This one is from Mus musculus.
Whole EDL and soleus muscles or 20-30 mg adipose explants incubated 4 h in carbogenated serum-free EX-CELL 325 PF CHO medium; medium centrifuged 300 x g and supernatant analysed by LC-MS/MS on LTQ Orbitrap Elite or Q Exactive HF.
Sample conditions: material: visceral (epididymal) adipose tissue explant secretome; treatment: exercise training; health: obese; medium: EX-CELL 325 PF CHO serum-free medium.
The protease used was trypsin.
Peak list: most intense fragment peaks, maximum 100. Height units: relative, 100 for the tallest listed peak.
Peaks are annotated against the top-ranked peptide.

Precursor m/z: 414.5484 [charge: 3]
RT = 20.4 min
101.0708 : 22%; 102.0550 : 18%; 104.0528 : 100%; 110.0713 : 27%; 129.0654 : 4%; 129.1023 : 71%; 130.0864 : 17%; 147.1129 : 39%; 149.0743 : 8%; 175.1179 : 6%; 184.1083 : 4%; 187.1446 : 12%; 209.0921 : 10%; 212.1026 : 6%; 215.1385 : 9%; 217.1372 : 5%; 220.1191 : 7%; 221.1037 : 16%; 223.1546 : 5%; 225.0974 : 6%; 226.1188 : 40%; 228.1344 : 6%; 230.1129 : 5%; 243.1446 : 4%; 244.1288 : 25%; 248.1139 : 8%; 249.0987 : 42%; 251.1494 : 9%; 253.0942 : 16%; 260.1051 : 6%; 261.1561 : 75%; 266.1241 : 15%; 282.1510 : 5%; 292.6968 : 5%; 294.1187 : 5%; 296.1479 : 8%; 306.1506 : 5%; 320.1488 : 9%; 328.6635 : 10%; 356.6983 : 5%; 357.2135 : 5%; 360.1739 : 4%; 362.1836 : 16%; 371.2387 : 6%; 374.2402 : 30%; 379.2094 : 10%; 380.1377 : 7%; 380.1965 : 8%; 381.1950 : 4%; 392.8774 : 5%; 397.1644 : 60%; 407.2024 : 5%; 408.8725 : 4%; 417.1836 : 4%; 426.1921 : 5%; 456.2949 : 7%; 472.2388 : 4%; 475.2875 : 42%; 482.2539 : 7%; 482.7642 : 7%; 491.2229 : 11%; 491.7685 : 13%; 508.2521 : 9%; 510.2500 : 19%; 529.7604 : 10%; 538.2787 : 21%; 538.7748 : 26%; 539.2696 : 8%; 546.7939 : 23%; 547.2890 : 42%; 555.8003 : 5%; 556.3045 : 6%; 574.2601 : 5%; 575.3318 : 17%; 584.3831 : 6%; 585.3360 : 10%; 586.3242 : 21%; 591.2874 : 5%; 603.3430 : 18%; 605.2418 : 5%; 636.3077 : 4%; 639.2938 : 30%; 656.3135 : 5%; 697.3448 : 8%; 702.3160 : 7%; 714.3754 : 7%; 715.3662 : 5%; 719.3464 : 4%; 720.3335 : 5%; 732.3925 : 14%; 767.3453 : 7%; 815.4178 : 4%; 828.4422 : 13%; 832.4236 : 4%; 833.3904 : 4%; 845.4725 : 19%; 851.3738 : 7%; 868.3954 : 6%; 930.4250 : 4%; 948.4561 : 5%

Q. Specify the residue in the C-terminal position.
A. Lysine, i.e. K.

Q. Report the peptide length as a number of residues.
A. 10 residues in total.

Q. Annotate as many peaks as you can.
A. 147.1129 is y1 +K, 261.1561 is y2 +N, 374.2402 is y3 +L, 475.2875 is y4 +T, 603.3430 is y5 +Q, 732.3925 is y6 +E, 845.4725 is y7 +L, 491.7685 is y8^2 +H, 555.8003 is y9^2 +Q, 260.1051 is b2 +MQ, 397.1644 is b3 +H, 510.2500 is b4 +L, 639.2938 is b5 +E, 320.1488 is b5^2, 767.3453 is b6 +Q, 868.3954 is b7 +T, 129.1023 is y1-H2O, 130.0864 is y1-NH3, 243.1446 is y2-H2O, 244.1288 is y2-NH3, 357.2135 is y3-NH3, 585.3360 is y5-H2O, 586.3242 is y5-NH3, 714.3754 is y6-H2O, 715.3662 is y6-NH3, 828.4422 is y7-NH3, 482.7642 is y8-H2O^2, 546.7939 is y9-H2O^2, 547.2890 is y9-NH3^2, 380.1377 is b3-NH3, 851.3738 is b7-NH3, 426.1921 is b7-NH3^2, 539.2696 is b9-H2O^2, 482.2539 is a4, 408.8725 is parent-NH3^3, 187.1446 is internal-TL-CO, 212.1026 is internal-QT-H2O, 215.1385 is internal-TL, 223.1546 is internal-HL-CO, 228.1344 is internal-LN, 230.1129 is internal-QT, 251.1494 is internal-HL, 266.1241 is internal-QH, 379.2094 is internal-QHL, 472.2388 is internal-LEQT, 508.2521 is internal-QHLE, 101.0708 is immonium Q, 102.0550 is immonium E, 104.0528 is immonium M, 110.0713 is immonium H, 556.3045 is y9^2 isotope

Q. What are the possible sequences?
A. MQHLEQTLNK
P(correct): 0.99
Other candidates: none in contention